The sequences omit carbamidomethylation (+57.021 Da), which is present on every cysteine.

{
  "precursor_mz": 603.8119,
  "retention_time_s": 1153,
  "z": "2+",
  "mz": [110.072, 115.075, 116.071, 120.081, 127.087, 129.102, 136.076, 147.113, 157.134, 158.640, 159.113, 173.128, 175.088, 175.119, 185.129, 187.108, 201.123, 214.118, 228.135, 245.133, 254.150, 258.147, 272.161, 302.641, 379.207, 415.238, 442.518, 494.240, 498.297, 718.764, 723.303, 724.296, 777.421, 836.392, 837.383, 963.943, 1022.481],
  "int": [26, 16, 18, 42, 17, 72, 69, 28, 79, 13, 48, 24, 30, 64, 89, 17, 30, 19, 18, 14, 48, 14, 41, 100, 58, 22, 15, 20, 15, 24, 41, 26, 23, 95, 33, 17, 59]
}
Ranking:
1. LASVLNDDGFR	99%
Modifications: none | Monoisotopic mass: 1205.6041 Da | Mass error: +4.3 ppm | Explained intensity: 53% | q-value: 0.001 | Precursor neutral mass: 1205.609 Da
Ion assignments: 120.081: immonium F | 157.134: a_2 | 159.113: internal SV-CO | 175.119: y_1 | 185.129: b_2 | 187.108: internal SV | 228.135: internal LN | 254.150: b_3-H2O | 258.147: internal ASV | 272.161: b_3 | 379.207: y_3 | 494.240: y_4 | 723.303: y_6 | 836.392: y_7 | 1022.481: y_9

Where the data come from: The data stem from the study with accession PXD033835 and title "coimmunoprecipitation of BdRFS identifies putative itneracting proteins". Sample organism: Brachypodium distachyon. Experimental condition: material: leaf; health: healthy; extract: co-immunoprecipitation eluate, in-gel trypsin digest. Proteolytic enzyme: trypsin. Setup: Q Exactive HF, HCD.